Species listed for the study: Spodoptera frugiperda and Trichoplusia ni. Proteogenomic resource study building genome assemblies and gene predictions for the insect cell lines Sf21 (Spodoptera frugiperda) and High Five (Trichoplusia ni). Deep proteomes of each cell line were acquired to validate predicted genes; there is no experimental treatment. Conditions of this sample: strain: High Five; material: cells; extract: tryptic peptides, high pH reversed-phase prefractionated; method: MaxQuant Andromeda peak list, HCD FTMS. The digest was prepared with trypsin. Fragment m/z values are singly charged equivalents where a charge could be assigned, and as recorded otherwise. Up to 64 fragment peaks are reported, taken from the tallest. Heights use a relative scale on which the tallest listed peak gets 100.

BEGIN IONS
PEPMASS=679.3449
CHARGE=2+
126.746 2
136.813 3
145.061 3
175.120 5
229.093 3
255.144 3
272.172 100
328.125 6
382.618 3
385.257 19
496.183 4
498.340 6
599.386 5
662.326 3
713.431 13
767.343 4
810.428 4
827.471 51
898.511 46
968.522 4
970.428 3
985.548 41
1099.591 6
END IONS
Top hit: SGNNSANNTLIPR (99%)
PTMs: none; Molecular formula: C54H92N20O21; Calculated monoisotopic mass: 1356.6746 Da; Intensity explained: 90%; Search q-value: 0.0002; Order not shown by the fragments: S1-G2
Ions assigned:
272.172 → y2
827.471 → y7
898.511 → y8
985.548 → y9
385.257 → y3
713.431 → y6
1099.591 → y10
498.340 → y4
599.386 → y5
175.120 → y1
968.522 → y9-17
255.144 → y2-17
229.093 → NN internal
145.061 → b2